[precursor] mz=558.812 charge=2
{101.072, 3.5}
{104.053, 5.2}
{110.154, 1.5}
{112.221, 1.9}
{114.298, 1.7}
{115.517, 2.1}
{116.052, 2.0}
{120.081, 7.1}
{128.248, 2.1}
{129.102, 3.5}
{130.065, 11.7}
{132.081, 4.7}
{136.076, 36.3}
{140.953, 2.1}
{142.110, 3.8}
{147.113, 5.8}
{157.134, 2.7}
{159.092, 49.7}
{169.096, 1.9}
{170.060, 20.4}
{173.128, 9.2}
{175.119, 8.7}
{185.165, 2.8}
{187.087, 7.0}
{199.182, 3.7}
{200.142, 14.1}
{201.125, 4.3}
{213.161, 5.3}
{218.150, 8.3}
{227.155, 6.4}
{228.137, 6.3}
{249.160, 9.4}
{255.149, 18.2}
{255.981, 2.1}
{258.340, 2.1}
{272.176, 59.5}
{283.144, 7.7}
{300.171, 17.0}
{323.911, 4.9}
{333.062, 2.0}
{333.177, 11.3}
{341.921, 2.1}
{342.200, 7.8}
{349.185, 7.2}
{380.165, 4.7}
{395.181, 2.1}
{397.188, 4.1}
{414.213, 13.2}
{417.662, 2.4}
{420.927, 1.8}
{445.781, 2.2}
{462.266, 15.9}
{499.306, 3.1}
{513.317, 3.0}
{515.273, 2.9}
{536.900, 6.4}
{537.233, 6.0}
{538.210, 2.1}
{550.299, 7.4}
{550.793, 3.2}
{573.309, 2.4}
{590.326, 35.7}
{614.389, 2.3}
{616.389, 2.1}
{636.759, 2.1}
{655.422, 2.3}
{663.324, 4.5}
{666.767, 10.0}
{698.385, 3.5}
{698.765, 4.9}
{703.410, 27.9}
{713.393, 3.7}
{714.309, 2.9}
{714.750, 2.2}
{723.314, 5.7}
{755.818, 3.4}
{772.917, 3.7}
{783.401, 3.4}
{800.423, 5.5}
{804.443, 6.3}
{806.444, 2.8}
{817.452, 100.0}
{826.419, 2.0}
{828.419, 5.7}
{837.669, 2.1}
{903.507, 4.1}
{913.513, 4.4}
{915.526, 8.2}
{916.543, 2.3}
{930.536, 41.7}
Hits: {"WLNIQLSSR": "99%"}
Mods: none | Chemical formula: C50H81N15O14 | Intensity explained: 53% | Cleavages seen: 7 of 8 | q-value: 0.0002 | Protein match: Carboxypeptidase N subunit 2 (Cpn2, Q9DBB9) | Position in protein: 501-509 | Taxon: Mus musculus | Observed mass: 1115.609 Da | Order taken from the database: none
Fragment ions:
101.07  Q immonium
159.09  W immonium
173.13  int(LS-CO)
175.12  y1
201.13  int(LS)
272.18  a2
300.17  b2
349.19  y3
397.19  b3-NH3
414.21  b3
462.27  y4
550.30  prec-NH3++
590.33  y5
703.41  y6
800.42  y7-NH3
817.45  y7
913.51  y8-NH3
930.54  y8

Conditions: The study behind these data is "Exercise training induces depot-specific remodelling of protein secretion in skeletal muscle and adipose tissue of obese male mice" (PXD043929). The sample under study is from Mus musculus. Experimental condition: material: visceral (epididymal) adipose tissue explant secretome; treatment: exercise training; health: obese; medium: EX-CELL 325 PF CHO serum-free medium. The enzyme used for digestion was trypsin.